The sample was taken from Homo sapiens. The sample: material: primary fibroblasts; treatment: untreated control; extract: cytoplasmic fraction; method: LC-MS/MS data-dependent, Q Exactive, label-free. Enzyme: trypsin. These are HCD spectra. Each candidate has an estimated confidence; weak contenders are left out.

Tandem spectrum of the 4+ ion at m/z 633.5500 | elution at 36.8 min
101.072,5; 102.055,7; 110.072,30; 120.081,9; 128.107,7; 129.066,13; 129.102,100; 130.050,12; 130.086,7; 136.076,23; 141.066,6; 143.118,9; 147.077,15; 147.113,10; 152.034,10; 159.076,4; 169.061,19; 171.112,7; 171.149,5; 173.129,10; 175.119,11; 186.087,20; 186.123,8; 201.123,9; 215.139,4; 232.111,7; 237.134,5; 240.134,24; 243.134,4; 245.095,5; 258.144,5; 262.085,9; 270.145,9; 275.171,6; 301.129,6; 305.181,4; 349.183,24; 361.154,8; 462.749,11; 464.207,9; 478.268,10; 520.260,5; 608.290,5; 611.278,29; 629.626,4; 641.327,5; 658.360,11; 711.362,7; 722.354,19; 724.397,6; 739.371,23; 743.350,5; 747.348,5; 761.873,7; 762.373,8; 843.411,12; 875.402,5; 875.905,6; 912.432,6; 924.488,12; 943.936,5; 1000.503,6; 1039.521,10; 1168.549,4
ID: GQTC[+57.0215]VVHYTGM[+15.9949]LEDGKKFDSSR
Chance of being right: 99%
Elemental formula: C106H167N31O37S2
Theoretical neutral mass: 2530.1581 Da
Protein: Peptidyl-prolyl cis-trans isomerase FKBP1A (FKBP1A, P62942)
Protein positions: 20-41
Order not shown by the fragments: G1-Q2, T3-V6, Y8-T9, G10-M11, G15-K16
Fragment assignments: 101.072 -> Q immonium, 102.055 -> E immonium, 110.072 -> H immonium, 120.081 -> F immonium, 136.076 -> Y immonium, 169.061 -> b2-NH3, 175.119 -> y1, 186.087 -> b2, 349.183 -> y3, 361.154 -> int TC[+57.0215]V, 462.749 -> y8 2+, 464.207 -> y4, 520.260 -> y9 2+, 611.278 -> y5, 629.626 -> y16 3+, 641.327 -> y11 2+, 722.354 -> y6-NH3, 739.371 -> y6, 743.350 -> y13 2+, 843.411 -> y15-CH4SO 2+, 875.402 -> y15 2+, 875.905 -> y15 2+ M+1, 924.488 -> y8, 943.936 -> y16 2+, 1039.521 -> y9, 1168.549 -> y10